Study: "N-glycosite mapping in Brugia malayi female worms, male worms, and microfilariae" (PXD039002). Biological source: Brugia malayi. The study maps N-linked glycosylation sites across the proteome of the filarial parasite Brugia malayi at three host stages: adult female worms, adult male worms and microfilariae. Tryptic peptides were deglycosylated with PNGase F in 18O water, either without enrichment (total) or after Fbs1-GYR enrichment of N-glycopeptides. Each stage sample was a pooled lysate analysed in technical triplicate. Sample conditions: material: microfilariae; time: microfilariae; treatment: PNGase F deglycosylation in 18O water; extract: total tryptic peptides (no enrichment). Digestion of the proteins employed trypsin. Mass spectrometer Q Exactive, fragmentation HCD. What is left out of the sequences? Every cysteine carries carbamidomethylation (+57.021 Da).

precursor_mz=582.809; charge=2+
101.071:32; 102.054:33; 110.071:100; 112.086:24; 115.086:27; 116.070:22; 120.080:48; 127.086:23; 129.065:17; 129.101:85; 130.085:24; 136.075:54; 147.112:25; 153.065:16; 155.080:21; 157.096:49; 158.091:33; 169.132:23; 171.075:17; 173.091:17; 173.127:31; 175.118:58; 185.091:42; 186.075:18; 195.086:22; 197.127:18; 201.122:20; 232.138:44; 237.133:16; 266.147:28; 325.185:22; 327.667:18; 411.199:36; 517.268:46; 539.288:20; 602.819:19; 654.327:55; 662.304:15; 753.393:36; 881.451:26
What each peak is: 110.071 = imm(H) | 175.118 = y1 | 654.327 = y6 | 157.096 = a2 | 517.268 = y5 | 232.138 = y2 | 185.091 = b2 | 753.393 = y7 | 102.054 = imm(E) | 158.091 = y1-NH3 | 101.071 = imm(Q) | 266.147 = b3-H2O | 881.451 = y8 | 112.086 = imm(R-NH3) | 169.132 = internal PV-CO | 195.086 = internal HG | 325.185 = internal PVQ | 539.288 = y10²⁺ | 327.667 = y6²⁺ | 197.127 = internal PV | 237.133 = internal VH
Best candidate: SPVQVHGVEGR
Posterior probability: 99%
Mods: none; Theoretical neutral mass: 1163.6047 Da; Bond coverage: 8 of 10; From protein: Oligomycin sensitivity conferral protein (bma-atp-3, A0A0J9XNU5); Protein positions: 25-35; Taxon: Brugia malayi; Neutral mass: 1163.603 Da